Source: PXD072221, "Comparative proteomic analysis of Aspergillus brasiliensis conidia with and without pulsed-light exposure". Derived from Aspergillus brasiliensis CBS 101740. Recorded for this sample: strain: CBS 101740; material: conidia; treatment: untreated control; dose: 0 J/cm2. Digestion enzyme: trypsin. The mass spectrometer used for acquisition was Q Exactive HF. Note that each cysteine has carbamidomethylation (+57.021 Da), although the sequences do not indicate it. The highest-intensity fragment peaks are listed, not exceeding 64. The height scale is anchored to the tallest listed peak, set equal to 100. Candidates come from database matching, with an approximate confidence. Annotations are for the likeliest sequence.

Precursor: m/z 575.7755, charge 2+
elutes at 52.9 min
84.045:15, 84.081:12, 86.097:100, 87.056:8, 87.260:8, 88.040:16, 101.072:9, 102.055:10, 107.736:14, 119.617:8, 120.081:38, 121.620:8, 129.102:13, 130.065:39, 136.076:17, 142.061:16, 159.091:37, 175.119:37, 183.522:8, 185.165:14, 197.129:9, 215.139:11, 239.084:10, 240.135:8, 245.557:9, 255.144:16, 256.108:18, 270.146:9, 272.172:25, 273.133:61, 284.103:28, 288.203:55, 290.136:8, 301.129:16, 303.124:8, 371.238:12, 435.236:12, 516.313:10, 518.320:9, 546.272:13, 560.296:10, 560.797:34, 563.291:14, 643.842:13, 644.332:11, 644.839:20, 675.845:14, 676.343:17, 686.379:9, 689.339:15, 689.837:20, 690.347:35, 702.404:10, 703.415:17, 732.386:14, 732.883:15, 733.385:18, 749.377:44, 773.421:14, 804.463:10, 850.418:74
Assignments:
immonium Q-NH3 84.045
a1 87.056
immonium Q 101.072
immonium Y 136.076
immonium W 159.091
y1 175.119
y2-NH3 255.144
y2 272.172
a2 273.133
b2-NH3 284.103
b2 301.129
y3 435.236
y4-NH3 546.272
y4 563.291
y5 749.377
y6 850.418
Leading candidate: NWTWQYPR
Confidence: very strong
Not ruled out: none found
Modifications: none
Calculated monoisotopic mass: 1149.5356 Da
Error: +0.8 ppm
Explained intensity: 36%
Bonds covered: 6 of 7
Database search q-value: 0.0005
Source protein: Xylulose 5-phosphate/Fructose 6-phosphate phosphoketolase N-terminal domain-containing protein (ASPBRDRAFT_137379, A0A1L9U589)
Protein positions: 802-809
Taxon: Aspergillus brasiliensis
Order taken from the database: N1-W2